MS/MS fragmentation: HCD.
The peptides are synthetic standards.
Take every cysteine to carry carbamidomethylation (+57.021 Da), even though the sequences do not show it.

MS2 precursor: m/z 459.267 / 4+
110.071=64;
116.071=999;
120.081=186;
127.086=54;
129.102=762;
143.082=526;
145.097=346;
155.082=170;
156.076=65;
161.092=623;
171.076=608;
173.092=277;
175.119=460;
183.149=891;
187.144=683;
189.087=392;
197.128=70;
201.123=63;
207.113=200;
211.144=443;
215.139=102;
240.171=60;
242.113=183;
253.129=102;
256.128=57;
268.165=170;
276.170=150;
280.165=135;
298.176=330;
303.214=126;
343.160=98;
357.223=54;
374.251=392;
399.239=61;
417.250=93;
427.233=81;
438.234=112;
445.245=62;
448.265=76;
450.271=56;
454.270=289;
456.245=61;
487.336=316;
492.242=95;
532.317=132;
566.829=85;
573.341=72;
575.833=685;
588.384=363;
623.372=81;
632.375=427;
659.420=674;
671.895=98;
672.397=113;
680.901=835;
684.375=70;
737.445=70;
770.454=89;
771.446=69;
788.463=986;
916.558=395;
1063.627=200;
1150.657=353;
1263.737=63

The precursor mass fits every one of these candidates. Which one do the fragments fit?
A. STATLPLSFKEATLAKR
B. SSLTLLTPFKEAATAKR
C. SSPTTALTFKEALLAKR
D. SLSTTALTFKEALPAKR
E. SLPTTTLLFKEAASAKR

A, which is STATLPLSFKEATLAKR.

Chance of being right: 99%
Peak annotations: 788.463 y(7), 183.149 internal LP-CO, 680.901 y(12) 2+, 575.833 y(10) 2+, 187.144 internal TL-CO, 659.420 y(6), 161.092 a(2), 171.076 b(2)-H2O, 175.119 y(1), 211.144 internal LP, 632.375 y(11) 2+, 916.558 y(8), 189.087 b(2), 374.251 y(3), 588.384 y(5), 1150.657 y(10), 145.097 internal TA-CO, 298.176 internal PLS, 487.336 y(4), 454.270 y(12) 3+, 173.092 internal TA, 1063.627 y(9), 120.081 Imm-F, 242.113 b(3)-H2O, 155.082 internal TA-H2O, 276.170 internal FK, 280.165 internal PLS-H2O, 532.317 y(9) 2+, 303.214 y(2), 672.397 y(12)-H2O 2+ isotope, 215.139 internal TL, 671.895 y(12)-H2O 2+, 343.160 b(4)-H2O, 492.242 internal SFKE, 770.454 y(7)-H2O, 566.829 y(10)-H2O 2+, 623.372 y(11)-H2O 2+, 573.341 internal PLSFK, 737.445 y(13) 2+, 197.128 internal TL-H2O, 201.123 internal LS, 1263.737 y(11), 445.245 internal PLSF, 456.245 b(5)-H2O, 450.271 y(8)-NH3 2+, 357.223 y(3)-NH3